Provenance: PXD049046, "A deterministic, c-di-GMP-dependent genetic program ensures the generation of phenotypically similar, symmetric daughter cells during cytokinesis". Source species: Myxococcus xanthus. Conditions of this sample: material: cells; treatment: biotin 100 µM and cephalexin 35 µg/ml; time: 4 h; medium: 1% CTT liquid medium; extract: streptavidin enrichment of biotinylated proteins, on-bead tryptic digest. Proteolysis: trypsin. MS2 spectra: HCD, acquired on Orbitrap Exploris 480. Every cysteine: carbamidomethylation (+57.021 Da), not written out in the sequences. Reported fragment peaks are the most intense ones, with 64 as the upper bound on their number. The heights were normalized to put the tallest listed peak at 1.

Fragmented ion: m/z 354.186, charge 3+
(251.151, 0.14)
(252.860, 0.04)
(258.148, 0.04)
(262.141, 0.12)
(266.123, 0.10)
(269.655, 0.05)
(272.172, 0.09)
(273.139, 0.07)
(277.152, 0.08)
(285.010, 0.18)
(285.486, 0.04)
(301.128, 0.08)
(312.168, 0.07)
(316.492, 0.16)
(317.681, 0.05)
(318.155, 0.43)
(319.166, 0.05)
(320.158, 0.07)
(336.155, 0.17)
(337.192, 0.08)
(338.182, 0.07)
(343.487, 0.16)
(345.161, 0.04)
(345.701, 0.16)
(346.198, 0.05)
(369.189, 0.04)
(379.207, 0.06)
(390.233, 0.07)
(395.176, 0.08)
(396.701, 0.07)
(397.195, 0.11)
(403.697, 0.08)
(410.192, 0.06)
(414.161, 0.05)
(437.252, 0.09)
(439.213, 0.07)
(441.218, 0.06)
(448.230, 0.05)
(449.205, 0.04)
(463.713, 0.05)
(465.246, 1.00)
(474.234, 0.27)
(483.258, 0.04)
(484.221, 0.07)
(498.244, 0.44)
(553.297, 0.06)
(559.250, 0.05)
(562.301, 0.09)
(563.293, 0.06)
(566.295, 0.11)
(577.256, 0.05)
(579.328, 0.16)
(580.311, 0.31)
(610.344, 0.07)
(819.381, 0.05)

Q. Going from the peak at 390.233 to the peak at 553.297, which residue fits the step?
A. For a gap of 163.064, the match is tyrosine (Y), with residue mass 163.063.

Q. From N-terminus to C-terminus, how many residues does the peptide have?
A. Length: 8 residues.

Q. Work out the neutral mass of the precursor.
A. The expression (m/z − 1.00728) × 3 evaluates to 1059.536 Da.

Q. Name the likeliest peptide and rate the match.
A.
- LHQEYKDK (0.99)

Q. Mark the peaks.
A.
| m/z | ion |
|---|---|
| 251.151 | b2 |
| 262.141 | y2 |
| 277.152 | y4++ |
| 316.492 | y7+++ |
| 336.155 | b5++ |
| 379.207 | b3 |
| 390.233 | y3 |
| 396.701 | y6-H2O++ |
| 397.195 | y6-NH3++ |
| 449.205 | b7-NH3++ |
| 474.234 | y7++ |
| 553.297 | y4 |